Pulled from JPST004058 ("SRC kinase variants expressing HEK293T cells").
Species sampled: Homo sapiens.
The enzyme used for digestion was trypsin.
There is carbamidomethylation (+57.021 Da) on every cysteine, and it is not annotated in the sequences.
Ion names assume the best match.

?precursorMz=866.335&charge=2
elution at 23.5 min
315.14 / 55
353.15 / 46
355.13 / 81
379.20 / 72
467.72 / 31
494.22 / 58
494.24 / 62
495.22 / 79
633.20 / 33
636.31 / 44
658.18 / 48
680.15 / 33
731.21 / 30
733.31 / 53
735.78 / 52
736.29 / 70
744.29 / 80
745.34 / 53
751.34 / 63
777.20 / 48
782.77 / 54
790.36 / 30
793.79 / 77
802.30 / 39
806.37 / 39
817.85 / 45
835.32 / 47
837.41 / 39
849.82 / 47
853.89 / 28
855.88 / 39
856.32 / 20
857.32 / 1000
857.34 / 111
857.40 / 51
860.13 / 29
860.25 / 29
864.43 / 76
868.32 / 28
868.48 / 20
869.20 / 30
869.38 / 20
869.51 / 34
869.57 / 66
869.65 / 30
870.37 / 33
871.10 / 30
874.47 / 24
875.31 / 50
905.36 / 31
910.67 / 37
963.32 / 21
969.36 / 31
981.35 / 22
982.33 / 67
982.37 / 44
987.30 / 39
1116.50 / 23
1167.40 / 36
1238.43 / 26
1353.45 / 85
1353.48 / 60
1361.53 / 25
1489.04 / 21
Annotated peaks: y_3 379.20, y_4 494.22, y_6 636.31, y_7-H2O 733.31, y_12-NH3++ 735.78, y_12++ 744.29, y_7 751.34, p-H2O++ 857.32, y_8 864.43, b_7-H2O 963.32, b_7 981.35, y_10 1116.50, b_9 1167.40, b_10 1238.43, b_11 1353.45
Peptide: EDQY[+79.9663]DHLDAADMTK, high
PTMs: phosphorylation on Y4
Calculated monoisotopic mass: 1730.6495 Da
Matched intensity: 45%
Source protein: Heat shock 70 kDa protein 4 (HSPA4, P34932)
Residues: 720-733
Observed mass: 1730.655 Da
Residues whose order the peaks leave open: E1-D2, Q3-Y4, D5-H6, M12-K14